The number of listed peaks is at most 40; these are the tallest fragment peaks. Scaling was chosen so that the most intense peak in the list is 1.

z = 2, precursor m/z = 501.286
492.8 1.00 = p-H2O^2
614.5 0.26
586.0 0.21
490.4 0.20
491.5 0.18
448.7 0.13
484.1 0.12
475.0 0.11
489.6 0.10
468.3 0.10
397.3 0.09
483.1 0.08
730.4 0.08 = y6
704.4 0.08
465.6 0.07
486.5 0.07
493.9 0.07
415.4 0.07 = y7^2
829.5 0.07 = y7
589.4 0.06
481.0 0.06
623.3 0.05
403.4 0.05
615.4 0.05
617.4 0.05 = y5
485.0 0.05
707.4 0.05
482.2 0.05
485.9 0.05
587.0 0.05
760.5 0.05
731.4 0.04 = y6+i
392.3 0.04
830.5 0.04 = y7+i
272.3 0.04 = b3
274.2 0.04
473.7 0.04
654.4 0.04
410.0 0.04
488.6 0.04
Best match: TAVIQNDLK
Estimated confidence: 95%
Molecular formula: C43H76N12O15
Theoretical neutral mass: 1000.5553 Da
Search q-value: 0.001
Protein match: Hypothetical_protein_-_conserved (LINF_220018300, A0A6L0XP90)
Protein positions: 58-66
Protein's organism: Leishmania infantum

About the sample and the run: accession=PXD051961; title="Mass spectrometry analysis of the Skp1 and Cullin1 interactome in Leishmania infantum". The sample comes from Leishmania infantum. Affinity purification–mass spectrometry was used to define the interactomes of the Cullin-1-RING ligase components SKP1 and CUL1 in Leishmania infantum promastigotes. Lines expressing endogenously tagged 3xmyc-mCherry::SKP1 or 3xmyc-mCherry::CUL1 (three replicates each) were immunoprecipitated with anti-myc beads and compared to the untagged parental Cas9 T7 line (two replicates) as a negative control. Recorded for this sample: material: promastigote cells; genotype: 3xmyc-mCherry::CUL1 tagged; treatment: anti-myc pull-down, bait CUL1; extract: anti-myc immunoprecipitate, on-bead tryptic digest. Peptides were produced with trypsin as the protease. Fragmentation was carried out by CID, with LTQ Orbitrap Velos as the instrument. Fragment tolerance: 0.5 m/z.